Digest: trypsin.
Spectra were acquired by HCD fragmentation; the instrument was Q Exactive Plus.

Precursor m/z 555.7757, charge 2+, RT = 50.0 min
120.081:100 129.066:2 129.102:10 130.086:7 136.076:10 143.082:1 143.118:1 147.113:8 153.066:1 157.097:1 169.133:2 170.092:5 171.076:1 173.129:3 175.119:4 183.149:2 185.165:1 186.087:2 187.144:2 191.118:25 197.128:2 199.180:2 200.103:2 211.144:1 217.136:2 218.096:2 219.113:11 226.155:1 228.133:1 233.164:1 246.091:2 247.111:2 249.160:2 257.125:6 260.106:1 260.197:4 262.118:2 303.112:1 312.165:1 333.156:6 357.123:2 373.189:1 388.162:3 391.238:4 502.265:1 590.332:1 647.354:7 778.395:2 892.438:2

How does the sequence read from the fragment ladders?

Precursor at m/z 555.7757 and 2+, hence neutral mass 1109.537 Da.

y fragments, read from the C-terminus, starting with one water and one proton (19.018):
y1 147.113: +128.095 = K
y2 260.197: +113.084 = L/I
y3 391.238: +131.041 = M
y5 590.332: +199.094 = a gap consistent with A + Q
y6 647.354: +57.022 = G
y7 778.395: +131.041 = M
y8 892.438: +114.043 = N
Step from the final y ion to the whole peptide (MH+): 218.11 = a gap consistent with A + F

Reading from the N-terminal end, the b series starts at a proton (1.007):
b2 219.113: +218.106 = a gap consistent with A + F
b3 333.156: +114.043 = N

The steps fix (218.106 Da)NMG(199.094 Da)MLK, where a mass stands for residues that they leave open. Leu and Ile weigh the same, so both are written L.

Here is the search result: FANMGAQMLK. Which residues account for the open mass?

218.106 = FA (calculated 218.106)
199.094 = AQ (calculated 199.096)
The peptide's calculated mass is 1109.536 Da.

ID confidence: very strong
Fragment ions:
| m/z | ion |
|---|---|
| 147.113 | y1 |
| 260.197 | y2 |
| 391.238 | y3 |
| 590.332 | y5 |
| 647.354 | y6 |
| 778.395 | y7 |
| 892.438 | y8 |
| 219.113 | b2 |
| 333.156 | b3 |
| 129.102 | y1-H2O |
| 130.086 | y1-NH3 |
| 502.265 | y4-NH3 |
| 191.118 | a2 |
| 129.066 | GA internal |
| 186.087 | AN internal |
| 200.103 | AQ internal |
| 218.096 | NM-CO internal |
| 246.091 | NM internal |
| 257.125 | GAQ internal |
| 260.106 | QM internal |
| 303.112 | NMG internal |
| 373.189 | QML internal |
| 388.162 | MGAQ internal |
| 120.081 | imm. F |